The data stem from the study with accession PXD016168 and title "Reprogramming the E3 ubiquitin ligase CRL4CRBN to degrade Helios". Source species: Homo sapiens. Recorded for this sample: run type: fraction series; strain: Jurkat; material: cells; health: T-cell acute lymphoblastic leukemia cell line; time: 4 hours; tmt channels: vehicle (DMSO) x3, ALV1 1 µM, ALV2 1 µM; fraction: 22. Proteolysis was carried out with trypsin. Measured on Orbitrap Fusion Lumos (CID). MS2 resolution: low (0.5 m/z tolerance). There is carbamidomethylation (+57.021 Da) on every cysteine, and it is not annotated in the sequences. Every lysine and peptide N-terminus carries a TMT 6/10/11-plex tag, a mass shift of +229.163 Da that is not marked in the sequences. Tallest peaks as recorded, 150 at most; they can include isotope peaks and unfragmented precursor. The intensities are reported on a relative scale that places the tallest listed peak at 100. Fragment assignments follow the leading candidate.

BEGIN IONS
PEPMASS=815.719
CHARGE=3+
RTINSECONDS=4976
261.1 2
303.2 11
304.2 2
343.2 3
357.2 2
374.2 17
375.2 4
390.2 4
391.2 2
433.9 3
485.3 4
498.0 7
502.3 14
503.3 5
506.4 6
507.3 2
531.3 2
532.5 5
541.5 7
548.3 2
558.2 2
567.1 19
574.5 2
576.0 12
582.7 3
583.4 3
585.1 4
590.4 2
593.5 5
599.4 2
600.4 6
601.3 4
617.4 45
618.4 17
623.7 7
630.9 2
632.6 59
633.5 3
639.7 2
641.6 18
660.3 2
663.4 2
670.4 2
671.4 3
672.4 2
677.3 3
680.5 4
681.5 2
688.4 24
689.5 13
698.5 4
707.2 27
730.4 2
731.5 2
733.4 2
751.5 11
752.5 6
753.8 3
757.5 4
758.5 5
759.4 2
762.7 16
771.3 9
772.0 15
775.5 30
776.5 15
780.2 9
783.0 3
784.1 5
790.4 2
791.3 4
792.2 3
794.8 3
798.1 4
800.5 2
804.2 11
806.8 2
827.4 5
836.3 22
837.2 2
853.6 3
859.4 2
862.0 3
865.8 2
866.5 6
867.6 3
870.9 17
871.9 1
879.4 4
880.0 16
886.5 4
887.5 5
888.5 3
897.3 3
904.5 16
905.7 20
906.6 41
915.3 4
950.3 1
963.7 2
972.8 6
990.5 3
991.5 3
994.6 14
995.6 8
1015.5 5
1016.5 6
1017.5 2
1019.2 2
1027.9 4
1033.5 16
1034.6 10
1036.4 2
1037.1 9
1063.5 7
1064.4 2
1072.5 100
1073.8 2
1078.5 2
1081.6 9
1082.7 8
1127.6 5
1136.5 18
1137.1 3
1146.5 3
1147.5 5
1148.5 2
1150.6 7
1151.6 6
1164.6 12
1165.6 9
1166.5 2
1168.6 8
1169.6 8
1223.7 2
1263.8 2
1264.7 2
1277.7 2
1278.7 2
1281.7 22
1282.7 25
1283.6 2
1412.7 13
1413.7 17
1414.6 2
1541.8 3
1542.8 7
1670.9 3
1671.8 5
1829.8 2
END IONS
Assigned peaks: y2 (303.2) | y3 (374.2) | y4 (502.3) | y5 (617.4) | y6 (688.4) | y7 (775.5) | y8 (904.5) | y9 (1033.5) | y10 (1164.6) | y11 (1277.7) | b1 (343.2) | b2 (506.4) | b3 (593.5) | b4 (680.5) | b5 (751.5) | b6 (866.5) | b7 (994.6) | b8 (1081.6) | b9 (1168.6) | b10 (1281.7) | b10++ (641.6) | b11 (1412.7) | b11++ (707.2) | b12 (1541.8) | b12++ (771.3) | b13 (1670.9) | b13++ (836.3) | b19++ (1136.5) | y4-NH3 (485.3) | y5-H2O (599.4) | y5-NH3 (600.4) | y6-H2O (670.4) | y6-NH3 (671.4) | y7-H2O (757.5) | y8-H2O (886.5) | y8-NH3 (887.5) | y9-H2O (1015.5) | y9-NH3 (1016.5) | y10-H2O (1146.5) | b9-H2O (1150.6) | b10-NH3 (1264.7) | b10-H2O++ (632.6) | b12-H2O++ (762.7) | y3 M+1 (375.2) | y4 M+1 (503.3) | b2 M+1 (507.3) | y5 M+1 (618.4) | b4 M+1 (681.5) | y6 M+1 (689.5) | b5 M+1 (752.5) | y7 M+1 (776.5) | b6 M+1 (867.6) | y8-NH3 M+1 (888.5) | b7 M+1 (995.6) | y9-NH3 M+1 (1017.5) | y9 M+1 (1034.6) | b8 M+1 (1082.7) | y10 M+1 (1165.6) | b9 M+1 (1169.6)
Likeliest peptide: LYSSADQSSLMEESADQAQR [99%]
Calculated monoisotopic mass: 2444.1328 Da | Share of listed intensity explained: 53% | From protein: Dynamin-2 (DNM2, P50570) | Protein positions: 699-718 | Precursor neutral mass: 2444.135 Da | Termini: one end was not made by the enzyme